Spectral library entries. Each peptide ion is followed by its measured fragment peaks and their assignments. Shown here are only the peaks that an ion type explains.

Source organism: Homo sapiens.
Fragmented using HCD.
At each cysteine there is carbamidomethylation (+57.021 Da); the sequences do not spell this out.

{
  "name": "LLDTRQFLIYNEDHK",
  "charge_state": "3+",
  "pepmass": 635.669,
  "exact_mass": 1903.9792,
  "peaks": {"110.071": [15.1, "immonium H"], "120.081": [28.5, "immonium F"], "129.103": [14.8, "y1-H2O"], "130.087": [9.7, "y1-NH3"], "136.076": [46.7, "immonium Y"], "147.113": [25.2, "y1"], "199.181": [86.8, "a2"], "227.175": [28.5, "b2"], "284.172": [34.2, "y2"], "342.206": [12.4, "b3"], "364.212": [10.8, "b6 2+"], "403.183": [11.3, "y6 2+"], "437.748": [11.8, "b7 2+"], "459.727": [11.1, "y7 2+"], "642.287": [28.3, "y5"], "727.423": [10.2, "b6"], "782.400": [30.4, "y12 2+"], "805.345": [73.2, "y6"], "839.913": [100.0, "y13 2+"], "874.482": [47.1, "b7"], "896.454": [54.5, "y14 2+"]}
}
Reliability: almost certain, 99%